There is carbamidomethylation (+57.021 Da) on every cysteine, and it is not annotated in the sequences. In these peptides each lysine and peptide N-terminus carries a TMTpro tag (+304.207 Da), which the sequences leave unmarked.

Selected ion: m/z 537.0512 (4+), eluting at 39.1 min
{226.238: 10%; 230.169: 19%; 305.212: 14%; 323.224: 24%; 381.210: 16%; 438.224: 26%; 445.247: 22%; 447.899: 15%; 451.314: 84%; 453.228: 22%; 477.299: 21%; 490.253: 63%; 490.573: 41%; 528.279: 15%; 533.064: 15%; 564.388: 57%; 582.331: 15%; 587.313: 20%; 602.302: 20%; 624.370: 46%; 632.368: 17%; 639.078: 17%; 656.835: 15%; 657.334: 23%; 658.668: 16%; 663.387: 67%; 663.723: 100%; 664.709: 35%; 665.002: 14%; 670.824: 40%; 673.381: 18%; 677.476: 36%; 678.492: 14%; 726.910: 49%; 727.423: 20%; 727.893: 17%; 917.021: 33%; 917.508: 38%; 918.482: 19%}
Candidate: TAFHQEQGHQLLK (0.99)
Elemental formula: C84[13C]14H155N23[15N]4O26
Cleavages seen: 9 of 12
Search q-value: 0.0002
Source protein: Thiopurine S-methyltransferase (TPMT, P51580)
Organism: Homo sapiens
Measured neutral mass: 2144.176 Da
Order not fixed by the main ion series: T1-A2, E6-G8
Ions assigned:
y1: 451.31
y2: 564.39
y3: 677.48
b2: 477.30
b3: 624.37
b4++: 381.21
b5++: 445.25
b8++: 602.30
b9++: 670.82
b10+++: 490.25
tag ion: 305.21

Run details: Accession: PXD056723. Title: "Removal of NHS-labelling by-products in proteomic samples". The study's record names Homo sapiens and Bos taurus. The digesting enzyme was trypsin. The measurements used Orbitrap Ascend as the mass spectrometer and HCD for fragmentation.